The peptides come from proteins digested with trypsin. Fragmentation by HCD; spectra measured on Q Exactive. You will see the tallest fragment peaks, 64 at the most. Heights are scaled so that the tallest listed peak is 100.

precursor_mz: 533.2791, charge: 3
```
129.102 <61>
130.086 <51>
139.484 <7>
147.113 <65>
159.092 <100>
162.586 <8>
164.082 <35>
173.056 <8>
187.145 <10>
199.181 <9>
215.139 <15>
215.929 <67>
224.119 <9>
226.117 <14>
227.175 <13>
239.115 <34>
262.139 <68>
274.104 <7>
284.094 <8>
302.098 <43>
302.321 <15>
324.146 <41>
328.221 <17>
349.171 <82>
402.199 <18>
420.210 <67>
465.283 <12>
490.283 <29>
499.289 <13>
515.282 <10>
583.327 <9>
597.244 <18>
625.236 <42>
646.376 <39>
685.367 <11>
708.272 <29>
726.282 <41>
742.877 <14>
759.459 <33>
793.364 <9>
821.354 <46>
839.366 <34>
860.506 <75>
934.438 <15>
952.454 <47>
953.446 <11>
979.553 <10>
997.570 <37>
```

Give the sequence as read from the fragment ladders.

Neutral precursor mass: 1596.815 Da, from m/z 533.2791 at charge 3+.

y ladder from the C-terminus, baseline water + proton = 19.018:
y1 147.113: +128.095 = K
y2 262.139: +115.026 = D
y3 349.171: +87.032 = S
y4 420.210: +71.039 = A
y6 646.376: +226.166 = tentatively L/I + L/I
y7 759.459: +113.083 = L/I
y8 860.506: +101.047 = T
y9 997.570: +137.064 = H
Remaining mass between the last y ion and MH+: 600.25 = residues left unassigned

b series from the N-terminal end, starting value H+ (1.007):
b? 839.366: +838.359 = residues left unassigned
b? 952.454: +113.088 = L/I

What the steps support is [600.25]HTL[226.166]ASDK; they leave the rest open. I and L are not distinguished.

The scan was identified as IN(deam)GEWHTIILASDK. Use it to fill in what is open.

IN(deam)GEW weighs 600.254, for the gap of 600.25.
IL weighs 226.168, for the gap of 226.166.
Whole peptide: calculated 1596.815 Da, measured 1596.815.

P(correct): 0.98
Fragment annotation:
- 159.092: W immonium
- 349.171: y3
- 860.506: y8
- 262.139: y2
- 420.210: y4
- 147.113: y1
- 129.102: y1-H2O
- 130.086: y1-NH3
- 952.454: b8
- 821.354: b7-H2O
- 302.098: int N(deam)GE
- 324.146: int WH
- 646.376: y6
- 997.570: y9
- 239.115: int HT
- 839.366: b7
- 759.459: y7
- 490.283: y9-H2O++
- 402.199: y4-H2O
- 328.221: int TII
- 215.139: int TI
- 934.438: b8-H2O
- 742.877: y13++
- 499.289: y9++
- 227.175: int II
- 465.283: int HTII
- 685.367: y12++
- 979.553: y9-H2O
- 187.145: int TI-CO
- 515.282: y5-H2O
- 583.327: y10-H2O++
- 199.181: int II-CO
- 173.056: int N(deam)G
- 274.104: int ASD